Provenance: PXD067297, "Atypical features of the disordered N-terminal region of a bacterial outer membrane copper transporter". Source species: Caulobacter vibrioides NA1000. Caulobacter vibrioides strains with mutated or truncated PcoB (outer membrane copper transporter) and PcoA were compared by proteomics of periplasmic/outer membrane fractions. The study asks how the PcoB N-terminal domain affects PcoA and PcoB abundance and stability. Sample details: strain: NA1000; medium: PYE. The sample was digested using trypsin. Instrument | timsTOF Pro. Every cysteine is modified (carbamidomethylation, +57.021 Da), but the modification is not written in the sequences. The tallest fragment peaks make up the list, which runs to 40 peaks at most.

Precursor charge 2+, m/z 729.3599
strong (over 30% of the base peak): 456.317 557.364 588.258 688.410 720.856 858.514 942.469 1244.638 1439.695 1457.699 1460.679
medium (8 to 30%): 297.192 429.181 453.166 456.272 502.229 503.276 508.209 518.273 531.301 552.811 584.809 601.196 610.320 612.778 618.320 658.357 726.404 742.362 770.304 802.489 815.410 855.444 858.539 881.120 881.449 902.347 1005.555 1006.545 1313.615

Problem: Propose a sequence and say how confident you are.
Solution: SSDYM[+15.9949]GLMTPVLK [90%]

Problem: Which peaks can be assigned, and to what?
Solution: 453.17: b(4); 456.32: y(4); 503.28: y(9)(2+); 552.81: y(10)-CH4SO(2+); 557.36: y(5); 584.81: y(10)(2+); 688.41: y(6); 770.30: b(7); 858.51: y(8); 1005.56: y(9); 1457.70: p